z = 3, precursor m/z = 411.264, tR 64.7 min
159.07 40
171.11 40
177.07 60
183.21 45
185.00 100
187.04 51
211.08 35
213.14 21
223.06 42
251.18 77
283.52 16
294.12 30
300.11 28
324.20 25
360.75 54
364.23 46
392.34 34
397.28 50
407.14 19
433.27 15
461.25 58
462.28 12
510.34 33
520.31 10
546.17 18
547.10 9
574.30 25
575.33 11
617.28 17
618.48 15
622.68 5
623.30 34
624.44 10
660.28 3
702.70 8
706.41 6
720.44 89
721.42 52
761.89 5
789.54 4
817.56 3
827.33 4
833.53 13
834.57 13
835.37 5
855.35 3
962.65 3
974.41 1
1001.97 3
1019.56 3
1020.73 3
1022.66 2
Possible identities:
1. VLGELPLLHIK	confident
Modifications: none; Molecular formula: C59H102N14O14; Cleavages seen: 7 of 10; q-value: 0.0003; Neutral mass: 1230.770 Da; Residues whose order the peaks leave open: V1-L2, H9-K11
Marked peaks: {"397.28": "y3", "510.34": "y4", "623.30": "y5", "720.44": "y6", "360.75": "y6²⁺", "833.53": "y7", "962.65": "y8", "1019.56": "y9", "213.14": "b2", "817.56": "b8-H2O", "185.00": "a2", "624.44": "y5 iso1", "721.42": "y6 iso1"}

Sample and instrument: Origin (species): Xenopus laevis. The protease here was trypsin. Instrument = Orbitrap Fusion; fragmentation = HCD. Fragments were measured at unit resolution, so match them within 0.5 m/z.